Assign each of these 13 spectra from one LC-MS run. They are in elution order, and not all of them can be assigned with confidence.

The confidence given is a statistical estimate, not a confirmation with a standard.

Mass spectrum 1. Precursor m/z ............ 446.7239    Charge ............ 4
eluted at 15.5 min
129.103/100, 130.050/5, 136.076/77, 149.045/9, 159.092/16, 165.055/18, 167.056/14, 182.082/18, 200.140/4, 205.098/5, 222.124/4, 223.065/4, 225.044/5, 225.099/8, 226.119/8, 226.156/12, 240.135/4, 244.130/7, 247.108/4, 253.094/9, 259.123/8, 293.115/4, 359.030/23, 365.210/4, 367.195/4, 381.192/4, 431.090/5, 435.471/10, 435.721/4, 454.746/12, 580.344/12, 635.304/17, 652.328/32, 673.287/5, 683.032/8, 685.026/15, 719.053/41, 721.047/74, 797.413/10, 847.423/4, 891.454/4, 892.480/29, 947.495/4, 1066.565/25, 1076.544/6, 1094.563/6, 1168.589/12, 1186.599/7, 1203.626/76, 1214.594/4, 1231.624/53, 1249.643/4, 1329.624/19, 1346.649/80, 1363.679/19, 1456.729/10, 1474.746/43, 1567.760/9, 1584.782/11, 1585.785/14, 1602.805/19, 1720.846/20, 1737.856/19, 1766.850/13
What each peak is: 182.082: y1 +Y, 225.099: b2 +SH, 652.328: b5 +RRD, 454.746: b7 2+ +QK, 1094.563: b8 +W, 1231.624: b9 +H, 1346.649: b10 +D, 1474.746: b11 +K, 1602.805: b12 +Q, 293.115: y2-NH3, 635.304: b5-NH3, 891.454: b7-NH3, 1076.544: b8-H2O, 1214.594: b9-NH3, 1329.624: b10-NH3, 1456.729: b11-H2O, 1584.782: b12-H2O, 1585.785: b12-NH3, 1066.565: a8, 1203.626: a9, 244.130: internal-DK, 253.094: internal-HD, 381.192: internal-HDK, 136.076: immonium Y, 159.092: immonium W
Peptide: SHRRDQKWHDKQY [confident, 98%]

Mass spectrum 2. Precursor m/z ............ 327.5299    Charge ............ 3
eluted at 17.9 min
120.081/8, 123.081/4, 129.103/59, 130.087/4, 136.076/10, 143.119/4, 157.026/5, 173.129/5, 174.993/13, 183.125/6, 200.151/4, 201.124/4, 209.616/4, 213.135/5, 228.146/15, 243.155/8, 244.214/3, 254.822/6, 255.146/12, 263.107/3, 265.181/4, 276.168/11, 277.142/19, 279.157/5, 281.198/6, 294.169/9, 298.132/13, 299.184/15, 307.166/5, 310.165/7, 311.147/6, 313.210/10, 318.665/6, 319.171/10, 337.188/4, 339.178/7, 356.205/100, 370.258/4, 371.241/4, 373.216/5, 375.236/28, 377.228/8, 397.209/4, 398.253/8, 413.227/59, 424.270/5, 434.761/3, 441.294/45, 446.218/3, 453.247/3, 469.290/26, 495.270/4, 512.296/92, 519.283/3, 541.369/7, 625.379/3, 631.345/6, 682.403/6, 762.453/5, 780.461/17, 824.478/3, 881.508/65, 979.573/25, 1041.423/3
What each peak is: none made
Peptide: unknown

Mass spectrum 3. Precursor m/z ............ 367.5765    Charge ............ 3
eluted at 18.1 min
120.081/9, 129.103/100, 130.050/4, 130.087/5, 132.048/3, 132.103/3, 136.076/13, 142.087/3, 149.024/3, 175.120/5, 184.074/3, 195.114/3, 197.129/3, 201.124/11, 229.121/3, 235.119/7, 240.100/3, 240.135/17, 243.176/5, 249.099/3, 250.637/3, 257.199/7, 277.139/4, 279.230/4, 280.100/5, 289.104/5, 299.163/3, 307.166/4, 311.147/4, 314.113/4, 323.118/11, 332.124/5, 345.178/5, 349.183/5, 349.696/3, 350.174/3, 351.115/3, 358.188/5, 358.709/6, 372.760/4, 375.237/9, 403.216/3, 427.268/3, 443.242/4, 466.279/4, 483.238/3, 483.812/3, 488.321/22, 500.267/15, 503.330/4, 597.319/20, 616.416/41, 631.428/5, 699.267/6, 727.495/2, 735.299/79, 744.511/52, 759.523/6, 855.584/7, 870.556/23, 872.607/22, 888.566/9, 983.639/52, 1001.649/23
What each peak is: 132.103: y1 +L, 375.237: y3 +RS, 488.321: y4 +I, 616.416: y5 +K, 744.511: y6 +K, 372.760: y6 2+, 872.607: y7 +K, 1001.649: y8 +E, 229.121: b2 +VE, 855.584: y7-NH3, 983.639: y8-H2O, 201.124: a2
Peptide: VEKKKIRSL [confident, 99%]

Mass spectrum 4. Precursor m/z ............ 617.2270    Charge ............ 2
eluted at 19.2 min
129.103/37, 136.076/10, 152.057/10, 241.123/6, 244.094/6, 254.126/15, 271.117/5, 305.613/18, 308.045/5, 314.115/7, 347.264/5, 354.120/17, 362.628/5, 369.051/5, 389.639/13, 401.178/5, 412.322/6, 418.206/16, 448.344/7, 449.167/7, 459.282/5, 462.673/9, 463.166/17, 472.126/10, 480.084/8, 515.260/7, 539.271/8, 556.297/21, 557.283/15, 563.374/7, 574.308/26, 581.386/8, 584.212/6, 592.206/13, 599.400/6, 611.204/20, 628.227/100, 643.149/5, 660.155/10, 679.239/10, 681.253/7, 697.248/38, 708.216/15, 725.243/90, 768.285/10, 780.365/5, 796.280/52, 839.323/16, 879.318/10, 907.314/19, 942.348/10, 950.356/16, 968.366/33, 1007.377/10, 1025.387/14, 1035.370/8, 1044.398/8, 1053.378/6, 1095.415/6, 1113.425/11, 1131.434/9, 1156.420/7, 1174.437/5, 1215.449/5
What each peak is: none made
Peptide: unknown

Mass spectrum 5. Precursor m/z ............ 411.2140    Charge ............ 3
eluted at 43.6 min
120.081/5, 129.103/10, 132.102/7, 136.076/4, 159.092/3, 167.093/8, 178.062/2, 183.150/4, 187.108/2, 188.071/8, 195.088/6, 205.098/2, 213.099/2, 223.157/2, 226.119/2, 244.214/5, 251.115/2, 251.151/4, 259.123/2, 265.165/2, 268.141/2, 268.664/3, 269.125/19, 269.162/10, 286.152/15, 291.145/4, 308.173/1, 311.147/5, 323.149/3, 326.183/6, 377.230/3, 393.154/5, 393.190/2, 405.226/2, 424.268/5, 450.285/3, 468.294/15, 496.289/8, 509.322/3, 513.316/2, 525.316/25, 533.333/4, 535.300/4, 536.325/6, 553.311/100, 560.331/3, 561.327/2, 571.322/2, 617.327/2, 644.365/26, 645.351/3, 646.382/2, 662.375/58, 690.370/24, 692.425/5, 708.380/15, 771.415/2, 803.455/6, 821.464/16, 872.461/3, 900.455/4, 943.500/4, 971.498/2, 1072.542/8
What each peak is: 132.102: y1 +L, 617.327: y5, 286.152: b2 +RE, 771.415: b6, 900.455: b7 +E, 971.498: b8 +A, 268.141: b2-H2O, 269.125: b2-NH3, 872.461: a7, 943.500: a8
Peptide: RELESREAEL [probable, 90%]

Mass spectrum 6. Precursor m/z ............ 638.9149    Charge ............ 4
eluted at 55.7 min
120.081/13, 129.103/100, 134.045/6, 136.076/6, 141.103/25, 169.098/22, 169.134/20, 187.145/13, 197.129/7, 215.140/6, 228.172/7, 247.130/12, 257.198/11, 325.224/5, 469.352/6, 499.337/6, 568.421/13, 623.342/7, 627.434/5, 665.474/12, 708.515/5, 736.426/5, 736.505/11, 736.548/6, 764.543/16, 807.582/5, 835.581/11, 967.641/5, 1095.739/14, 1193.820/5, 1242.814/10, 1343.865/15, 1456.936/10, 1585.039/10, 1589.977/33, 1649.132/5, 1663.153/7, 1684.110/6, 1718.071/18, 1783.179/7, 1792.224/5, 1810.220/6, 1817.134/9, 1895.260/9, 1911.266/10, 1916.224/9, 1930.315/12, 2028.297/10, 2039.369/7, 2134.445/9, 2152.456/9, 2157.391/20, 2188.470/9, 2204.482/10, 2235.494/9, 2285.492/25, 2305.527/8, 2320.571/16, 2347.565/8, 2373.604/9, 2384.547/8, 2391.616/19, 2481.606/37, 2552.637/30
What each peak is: 134.045: y1 +D, 247.130: y2 +L, 623.342: y5 +KFT, 736.426: y6 +L, 1589.977: y14, 1718.071: y15 +K, 1817.134: y16 +V, 1916.224: y17 +V, 2157.391: y19 +KL, 2285.492: y20 +K, 2384.547: y21 +V, 2481.606: y22 +P, 169.098: b2 +AP, 736.505: b7, 835.581: b8 +V, 1930.315: b18, 141.103: a2, 708.515: a7, 807.582: a8, 2552.637: parent, 325.224: internal-PVK, 469.352: internal-VKKL, 665.474: internal-PVKKLV, 120.081: immonium F
Peptide: APVKKLVVKGGKKKKQVLKFTLD [confident, 99%]

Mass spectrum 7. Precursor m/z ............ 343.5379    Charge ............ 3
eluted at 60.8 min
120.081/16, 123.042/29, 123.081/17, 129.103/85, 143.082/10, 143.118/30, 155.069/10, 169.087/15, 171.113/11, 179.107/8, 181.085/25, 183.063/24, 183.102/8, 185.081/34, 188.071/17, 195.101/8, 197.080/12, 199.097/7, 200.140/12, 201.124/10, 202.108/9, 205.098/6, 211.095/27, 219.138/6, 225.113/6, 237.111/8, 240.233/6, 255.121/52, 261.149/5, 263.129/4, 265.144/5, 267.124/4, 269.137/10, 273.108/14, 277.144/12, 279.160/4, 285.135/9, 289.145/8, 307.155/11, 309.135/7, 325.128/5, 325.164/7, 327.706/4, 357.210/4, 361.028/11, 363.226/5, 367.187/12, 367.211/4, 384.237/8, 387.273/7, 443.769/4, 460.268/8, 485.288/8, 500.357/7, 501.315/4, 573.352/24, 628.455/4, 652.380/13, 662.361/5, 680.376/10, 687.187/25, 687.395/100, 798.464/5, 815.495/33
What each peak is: 205.098: y1 +W, 460.268: y3 +RV, 573.352: y4 +I, 687.395: y5 +N, 815.495: y6 +K, 443.769: y7 2+ +A, 143.082: b2 +AA, 363.226: b7 2+, 798.464: y6-NH3, 384.237: internal-NIR
Peptide: AAAKNIRVW [confident, 99%]

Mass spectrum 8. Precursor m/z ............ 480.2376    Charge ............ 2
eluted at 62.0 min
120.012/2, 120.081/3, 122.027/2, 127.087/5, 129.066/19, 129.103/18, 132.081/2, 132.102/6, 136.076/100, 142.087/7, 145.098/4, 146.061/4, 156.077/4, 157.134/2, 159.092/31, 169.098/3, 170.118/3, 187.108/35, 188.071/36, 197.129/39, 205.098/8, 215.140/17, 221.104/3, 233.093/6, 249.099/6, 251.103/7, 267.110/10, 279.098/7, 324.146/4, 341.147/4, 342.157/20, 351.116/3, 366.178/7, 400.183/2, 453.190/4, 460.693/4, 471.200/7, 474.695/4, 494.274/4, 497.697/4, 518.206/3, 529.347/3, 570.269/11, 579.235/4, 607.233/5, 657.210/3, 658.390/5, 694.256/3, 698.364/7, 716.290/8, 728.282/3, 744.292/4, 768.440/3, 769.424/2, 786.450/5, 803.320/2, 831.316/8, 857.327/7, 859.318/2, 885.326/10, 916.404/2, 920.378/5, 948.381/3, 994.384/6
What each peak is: none made
Peptide: none found

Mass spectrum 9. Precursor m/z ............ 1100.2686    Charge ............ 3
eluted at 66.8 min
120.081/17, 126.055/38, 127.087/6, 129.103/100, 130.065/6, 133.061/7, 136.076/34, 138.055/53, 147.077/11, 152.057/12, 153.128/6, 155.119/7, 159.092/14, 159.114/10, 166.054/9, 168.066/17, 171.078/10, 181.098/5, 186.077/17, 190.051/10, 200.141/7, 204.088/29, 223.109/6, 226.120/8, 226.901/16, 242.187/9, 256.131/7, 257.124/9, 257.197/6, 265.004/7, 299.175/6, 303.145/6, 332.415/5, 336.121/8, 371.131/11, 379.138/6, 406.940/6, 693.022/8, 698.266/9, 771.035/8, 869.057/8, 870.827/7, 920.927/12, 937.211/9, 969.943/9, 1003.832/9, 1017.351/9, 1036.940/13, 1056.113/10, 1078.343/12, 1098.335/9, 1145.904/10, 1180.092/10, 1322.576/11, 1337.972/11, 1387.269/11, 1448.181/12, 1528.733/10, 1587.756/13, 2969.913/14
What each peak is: none made
Peptide: unassigned

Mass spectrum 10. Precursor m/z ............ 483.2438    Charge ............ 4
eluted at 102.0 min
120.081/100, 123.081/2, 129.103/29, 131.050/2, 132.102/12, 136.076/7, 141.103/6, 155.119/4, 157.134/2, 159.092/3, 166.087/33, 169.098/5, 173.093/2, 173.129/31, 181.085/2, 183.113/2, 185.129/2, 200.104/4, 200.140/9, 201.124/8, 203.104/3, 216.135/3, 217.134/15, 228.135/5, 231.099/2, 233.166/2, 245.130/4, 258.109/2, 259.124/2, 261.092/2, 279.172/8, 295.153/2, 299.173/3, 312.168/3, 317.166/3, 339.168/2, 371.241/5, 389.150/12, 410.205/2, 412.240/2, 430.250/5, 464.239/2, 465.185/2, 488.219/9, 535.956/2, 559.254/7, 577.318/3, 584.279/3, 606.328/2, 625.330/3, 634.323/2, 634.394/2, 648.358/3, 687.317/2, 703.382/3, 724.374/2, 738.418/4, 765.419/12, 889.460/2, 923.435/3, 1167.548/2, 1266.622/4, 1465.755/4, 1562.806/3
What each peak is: 166.087: y1 +F, 245.130: b2 +PF, 703.382: b6, 889.460: b7 +W, 1167.548: b9 +YD, 584.279: b9 2+, 1266.622: b10 +V, 1465.755: b12 +KA, 1562.806: b13 +P, 724.374: b12-H2O 2+, 217.134: a2, 141.103: internal-AP-CO, 169.098: internal-AP, 200.140: internal-KA, 216.135: internal-SK, 120.081: immonium F, 136.076: immonium Y, 159.092: immonium W
Peptide: PFSKKDWYDVKAPAMF [probable, 95%]

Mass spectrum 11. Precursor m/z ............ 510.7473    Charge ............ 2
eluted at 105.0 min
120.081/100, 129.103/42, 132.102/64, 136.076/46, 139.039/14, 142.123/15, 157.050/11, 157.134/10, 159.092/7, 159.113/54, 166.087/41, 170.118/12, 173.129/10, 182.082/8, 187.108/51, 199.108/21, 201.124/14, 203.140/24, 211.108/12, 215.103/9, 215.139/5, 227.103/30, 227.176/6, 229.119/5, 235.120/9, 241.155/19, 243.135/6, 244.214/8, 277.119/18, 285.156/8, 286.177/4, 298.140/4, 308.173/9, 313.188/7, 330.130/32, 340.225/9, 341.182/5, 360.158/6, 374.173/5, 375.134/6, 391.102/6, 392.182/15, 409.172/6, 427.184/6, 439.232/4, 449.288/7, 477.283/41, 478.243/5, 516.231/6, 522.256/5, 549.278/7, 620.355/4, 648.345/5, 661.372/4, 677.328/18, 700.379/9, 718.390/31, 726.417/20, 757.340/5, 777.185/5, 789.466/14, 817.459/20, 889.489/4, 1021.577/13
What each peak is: 166.087: y1 +F, 392.182: y3 +PE, 187.108: b2 +SV, 286.177: b3 +V, 516.231: b5 +DD, 277.119: y2-H2O, 374.173: y3-H2O, 159.113: a2, 330.130: internal-VDD, 120.081: immonium F
Peptide: SVVDDIPEF [probable, 85%]

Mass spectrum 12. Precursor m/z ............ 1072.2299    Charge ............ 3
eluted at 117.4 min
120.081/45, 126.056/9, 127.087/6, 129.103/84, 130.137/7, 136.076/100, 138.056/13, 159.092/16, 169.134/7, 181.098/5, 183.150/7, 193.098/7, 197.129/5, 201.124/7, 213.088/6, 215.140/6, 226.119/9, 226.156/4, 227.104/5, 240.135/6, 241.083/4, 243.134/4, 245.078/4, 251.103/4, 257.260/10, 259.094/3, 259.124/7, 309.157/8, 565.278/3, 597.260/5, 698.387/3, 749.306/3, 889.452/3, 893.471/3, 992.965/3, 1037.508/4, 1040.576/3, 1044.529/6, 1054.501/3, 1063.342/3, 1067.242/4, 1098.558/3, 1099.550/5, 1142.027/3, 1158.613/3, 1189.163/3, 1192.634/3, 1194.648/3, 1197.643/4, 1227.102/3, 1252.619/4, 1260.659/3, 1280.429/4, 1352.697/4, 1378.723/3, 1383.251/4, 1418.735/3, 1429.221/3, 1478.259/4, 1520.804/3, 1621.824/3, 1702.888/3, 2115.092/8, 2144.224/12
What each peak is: none made
Peptide: unidentified

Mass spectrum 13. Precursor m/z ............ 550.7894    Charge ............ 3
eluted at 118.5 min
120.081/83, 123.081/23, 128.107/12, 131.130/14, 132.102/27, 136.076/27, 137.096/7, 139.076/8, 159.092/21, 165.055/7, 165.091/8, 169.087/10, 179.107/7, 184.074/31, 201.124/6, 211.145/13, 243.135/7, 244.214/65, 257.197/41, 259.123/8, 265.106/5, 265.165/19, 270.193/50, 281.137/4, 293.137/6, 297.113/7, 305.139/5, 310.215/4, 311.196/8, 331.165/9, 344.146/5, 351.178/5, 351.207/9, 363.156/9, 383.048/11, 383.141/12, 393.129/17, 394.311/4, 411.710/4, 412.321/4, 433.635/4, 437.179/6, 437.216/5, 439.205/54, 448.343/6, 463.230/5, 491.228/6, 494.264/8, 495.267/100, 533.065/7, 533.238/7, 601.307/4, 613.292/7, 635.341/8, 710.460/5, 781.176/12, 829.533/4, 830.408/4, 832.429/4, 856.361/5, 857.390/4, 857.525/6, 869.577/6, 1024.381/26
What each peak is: none made
Peptide: unidentified

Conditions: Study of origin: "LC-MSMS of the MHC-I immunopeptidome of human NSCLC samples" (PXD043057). The sample was prepared from Homo sapiens. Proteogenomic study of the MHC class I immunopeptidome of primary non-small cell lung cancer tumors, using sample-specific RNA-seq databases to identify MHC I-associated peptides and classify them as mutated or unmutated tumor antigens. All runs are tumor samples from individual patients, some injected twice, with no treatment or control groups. The sample: material: lung tumor tissue; clinical group: non-small cell lung carcinoma; extract: MHC class I immunoprecipitation (W6/32), eluted peptides. Was there a digestion step? No, the peptides were measured without protease treatment. Acquired on orbitrap.